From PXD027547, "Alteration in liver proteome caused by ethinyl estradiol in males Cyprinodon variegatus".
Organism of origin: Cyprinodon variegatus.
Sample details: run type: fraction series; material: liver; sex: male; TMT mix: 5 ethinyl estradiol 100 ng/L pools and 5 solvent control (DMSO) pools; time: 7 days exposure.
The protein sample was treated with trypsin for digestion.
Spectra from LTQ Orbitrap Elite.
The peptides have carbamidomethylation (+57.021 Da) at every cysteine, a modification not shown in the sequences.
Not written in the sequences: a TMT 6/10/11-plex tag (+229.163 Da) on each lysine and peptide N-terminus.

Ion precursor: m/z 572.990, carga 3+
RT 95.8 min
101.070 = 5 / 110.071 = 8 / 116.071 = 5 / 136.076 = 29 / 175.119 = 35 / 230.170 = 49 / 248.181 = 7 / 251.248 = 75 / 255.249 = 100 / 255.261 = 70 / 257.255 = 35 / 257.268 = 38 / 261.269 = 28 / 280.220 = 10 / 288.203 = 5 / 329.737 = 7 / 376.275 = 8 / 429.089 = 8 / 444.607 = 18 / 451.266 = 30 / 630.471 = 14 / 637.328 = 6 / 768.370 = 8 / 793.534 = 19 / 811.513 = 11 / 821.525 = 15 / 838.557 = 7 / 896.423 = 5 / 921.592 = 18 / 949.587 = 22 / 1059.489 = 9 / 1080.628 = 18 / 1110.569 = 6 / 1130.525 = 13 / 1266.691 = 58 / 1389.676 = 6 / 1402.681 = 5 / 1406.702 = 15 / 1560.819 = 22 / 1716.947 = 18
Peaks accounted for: 101.07 = imm(Q), 136.08 = imm(Y), 175.12 = y1, 230.17 = tag ion, 288.20 = y2, 329.74 = b2++, 451.27 = y3, 630.47 = a2, 637.33 = y5, 768.37 = y6, 793.53 = a3, 821.53 = b3, 896.42 = y7, 921.59 = a4, 949.59 = b4, 1059.49 = y8, 1080.63 = b5, 1130.53 = y9, 1266.69 = b7, 1716.95 = p
Proposed sequence: KAYQMADYLR
Match probability: 0.99
Formula: C72[13C]8H127N17[15N]2O20S; Intensity explained: 44%; Cleavages seen: 8 of 9; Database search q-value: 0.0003; Precursor neutral mass: 1715.948 Da; Stretches of unproven order: A6-D7